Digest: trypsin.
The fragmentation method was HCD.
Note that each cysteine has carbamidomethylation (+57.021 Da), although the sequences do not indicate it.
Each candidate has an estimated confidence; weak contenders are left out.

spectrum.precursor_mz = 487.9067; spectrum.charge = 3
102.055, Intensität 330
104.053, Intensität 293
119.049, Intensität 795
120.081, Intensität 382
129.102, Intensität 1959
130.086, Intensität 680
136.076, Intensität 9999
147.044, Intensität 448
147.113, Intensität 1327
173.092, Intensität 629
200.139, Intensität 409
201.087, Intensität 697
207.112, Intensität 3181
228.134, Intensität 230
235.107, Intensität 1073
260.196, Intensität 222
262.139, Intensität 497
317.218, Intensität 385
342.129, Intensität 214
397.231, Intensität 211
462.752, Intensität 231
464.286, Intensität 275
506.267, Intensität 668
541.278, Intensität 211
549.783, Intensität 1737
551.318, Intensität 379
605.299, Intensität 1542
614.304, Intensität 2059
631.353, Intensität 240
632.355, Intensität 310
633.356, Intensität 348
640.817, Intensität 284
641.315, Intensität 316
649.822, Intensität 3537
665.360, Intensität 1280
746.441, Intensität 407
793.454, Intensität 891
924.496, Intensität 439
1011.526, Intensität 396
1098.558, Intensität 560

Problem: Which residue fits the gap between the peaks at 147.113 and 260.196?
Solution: The two peaks differ by 113.083; this matches leucine or isoleucine (L/I), residue mass 113.084.

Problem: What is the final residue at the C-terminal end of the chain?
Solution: Lysine (K)

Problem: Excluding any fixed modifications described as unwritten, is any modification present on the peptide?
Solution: The answer is no.

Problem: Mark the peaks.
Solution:
ion	m/z
y1 +K	147.113
y2 +L	260.196
y3 +G	317.218
y4 +F	464.286
y5 +S	551.318
y6 +N	665.360
y7 +K	793.454
y7++	397.231
y8 +M	924.496
y8++	462.752
y9 +S	1011.526
y9++	506.267
y10 +S	1098.558
y10++	549.783
y11++ +E	614.304
y12++ +A	649.822
b2 +YA	235.107
y1-H2O	129.102
y1-NH3	130.086
y11-H2O++	605.299
y12-H2O++	640.817
y12-NH3++	641.315
a2	207.112
internal AE-CO	173.092
internal AE	201.087
Imm-E	102.055
Imm-M	104.053
Imm-F	120.081
Imm-Y	136.076

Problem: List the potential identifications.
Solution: YAESSMKNSFGLK (99%)

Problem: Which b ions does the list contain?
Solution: b2.

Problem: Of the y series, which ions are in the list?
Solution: y1, y2, y3, y4, y5, y6, y7, y8, y9, y10, y11 and y12.

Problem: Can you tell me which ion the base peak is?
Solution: That peak, m/z 136.076, is Imm-Y: the immonium ion of tyrosine.